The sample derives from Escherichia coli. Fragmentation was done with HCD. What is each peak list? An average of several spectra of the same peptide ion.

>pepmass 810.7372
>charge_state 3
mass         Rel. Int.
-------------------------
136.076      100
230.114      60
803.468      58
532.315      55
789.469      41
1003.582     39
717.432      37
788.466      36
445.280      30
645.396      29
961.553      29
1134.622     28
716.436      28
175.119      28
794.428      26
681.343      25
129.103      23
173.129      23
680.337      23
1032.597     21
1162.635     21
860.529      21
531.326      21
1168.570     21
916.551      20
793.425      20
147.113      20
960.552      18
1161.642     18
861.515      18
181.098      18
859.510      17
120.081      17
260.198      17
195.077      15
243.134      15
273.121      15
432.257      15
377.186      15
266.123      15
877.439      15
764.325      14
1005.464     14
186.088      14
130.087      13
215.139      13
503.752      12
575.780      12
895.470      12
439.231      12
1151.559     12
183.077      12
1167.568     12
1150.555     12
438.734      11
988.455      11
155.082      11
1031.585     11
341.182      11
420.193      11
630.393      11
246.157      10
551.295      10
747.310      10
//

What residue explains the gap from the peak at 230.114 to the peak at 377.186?
The two peaks differ by 147.072; this matches phenylalanine (F), residue mass 147.068.

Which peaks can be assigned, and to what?
y1 +K (147.113); y2 +I (260.198); y4 +GQ (445.280); y5 +S (532.315); y6 +L (645.396); y7 +A (716.436); y8 +S (803.468); y9 +L (916.551); y10 +S (1003.582); y11 +M (1134.622); b2 +TQ (230.114); b3 +F (377.186); b7 (764.325); b9 +LQ (1005.464); y1-H2O (129.103); y1-NH3 (130.087); b9-NH3 (988.455); internal-GQ (186.088); internal-SGQ (273.121); internal-QYQ (420.193); F immonium (120.081); Y immonium (136.076)

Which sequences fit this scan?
{"TQFADNSLQYQMSLSALSGQIK": 0.99}

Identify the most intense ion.
Identity of m/z 136.076: Y immonium - the immonium ion of tyrosine.

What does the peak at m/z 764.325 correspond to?
It is b7 at m/z 764.325: the first 7 residues (TQFADNS), charge 1+.

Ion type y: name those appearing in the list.
y1, y2, y4, y5, y6, y7, y8, y9, y10 and y11.